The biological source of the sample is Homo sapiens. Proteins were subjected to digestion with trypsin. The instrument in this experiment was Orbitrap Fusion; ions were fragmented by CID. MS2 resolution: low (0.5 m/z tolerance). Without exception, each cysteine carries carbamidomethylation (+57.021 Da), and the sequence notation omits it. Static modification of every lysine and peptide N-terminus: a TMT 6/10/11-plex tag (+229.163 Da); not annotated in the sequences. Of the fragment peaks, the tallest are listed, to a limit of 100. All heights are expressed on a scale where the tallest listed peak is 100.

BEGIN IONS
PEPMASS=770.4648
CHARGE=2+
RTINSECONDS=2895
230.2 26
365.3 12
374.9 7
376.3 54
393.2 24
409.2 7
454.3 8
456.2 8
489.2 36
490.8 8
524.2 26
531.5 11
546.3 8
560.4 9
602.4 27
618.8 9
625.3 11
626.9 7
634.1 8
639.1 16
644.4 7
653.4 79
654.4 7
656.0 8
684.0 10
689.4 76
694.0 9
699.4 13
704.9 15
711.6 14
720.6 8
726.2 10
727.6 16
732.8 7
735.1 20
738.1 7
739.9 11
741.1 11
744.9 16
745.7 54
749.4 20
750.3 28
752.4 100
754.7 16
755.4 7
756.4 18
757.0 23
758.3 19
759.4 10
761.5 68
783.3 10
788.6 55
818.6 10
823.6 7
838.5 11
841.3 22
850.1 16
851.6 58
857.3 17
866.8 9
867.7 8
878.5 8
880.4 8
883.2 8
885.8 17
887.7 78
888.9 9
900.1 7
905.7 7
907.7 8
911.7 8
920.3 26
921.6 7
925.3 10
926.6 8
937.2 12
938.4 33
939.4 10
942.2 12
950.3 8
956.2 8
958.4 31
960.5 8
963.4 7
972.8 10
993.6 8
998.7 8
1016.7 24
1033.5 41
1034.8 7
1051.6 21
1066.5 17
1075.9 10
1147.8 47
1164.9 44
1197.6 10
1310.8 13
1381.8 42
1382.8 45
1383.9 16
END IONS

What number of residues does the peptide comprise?
It has 9 residues.

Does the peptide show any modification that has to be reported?
No modification to report.

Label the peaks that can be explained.
752.4 b4, 653.4 b3, 887.7 y6, 689.4 y4, 761.5 p-H2O++, 851.6 b5, 788.6 y5, 376.3 y1, 1147.8 y8, 1033.5 b7-H2O, 489.2 y2, 938.4 b6, 602.4 y3, 524.2 b2, 1016.7 y7, 393.2 b1, 1051.6 b7, 365.3 a1, 625.3 a3, 939.4 b6 isotope, 998.7 y7-H2O, 823.6 a5, 654.4 b3 isotope

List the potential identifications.
YMEVVSLLK (confident, 99%)